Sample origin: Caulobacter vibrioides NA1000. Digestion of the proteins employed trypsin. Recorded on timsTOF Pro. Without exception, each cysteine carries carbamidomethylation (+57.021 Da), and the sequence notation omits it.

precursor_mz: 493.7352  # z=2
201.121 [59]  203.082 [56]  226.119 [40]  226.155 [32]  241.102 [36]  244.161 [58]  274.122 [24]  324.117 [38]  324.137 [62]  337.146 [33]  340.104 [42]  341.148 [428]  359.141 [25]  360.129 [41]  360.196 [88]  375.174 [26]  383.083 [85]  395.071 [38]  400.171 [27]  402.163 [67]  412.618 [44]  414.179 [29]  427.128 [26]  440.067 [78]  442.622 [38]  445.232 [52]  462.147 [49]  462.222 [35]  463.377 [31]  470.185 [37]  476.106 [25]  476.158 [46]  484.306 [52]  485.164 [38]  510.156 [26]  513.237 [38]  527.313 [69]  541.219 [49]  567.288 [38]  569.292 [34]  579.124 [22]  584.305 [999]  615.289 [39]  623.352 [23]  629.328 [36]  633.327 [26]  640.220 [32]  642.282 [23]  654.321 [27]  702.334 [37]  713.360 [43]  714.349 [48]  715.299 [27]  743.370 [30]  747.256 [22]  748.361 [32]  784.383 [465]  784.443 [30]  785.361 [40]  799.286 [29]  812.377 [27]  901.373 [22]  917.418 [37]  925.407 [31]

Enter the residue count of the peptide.
Residues: 9.

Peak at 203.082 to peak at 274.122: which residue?
A residue mass of 71.037, that of alanine (A), matches the observed gap of 71.040.

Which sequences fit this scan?
1. AMAEPQDPK (95%)

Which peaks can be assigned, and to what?
584.305 y5; 784.383 y7; 341.148 internal PQD; 244.161 y2; 203.082 b2; 713.360 y6; 567.288 y5-17; 470.185 internal EPQD; 226.155 y2-18; 274.122 b3

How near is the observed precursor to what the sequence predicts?
By calculation the m/z is 493.7342, which means an error of +2.0 ppm.

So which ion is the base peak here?
m/z 584.305, ion y5, the last 5 residues (PQDPK), charge 1+.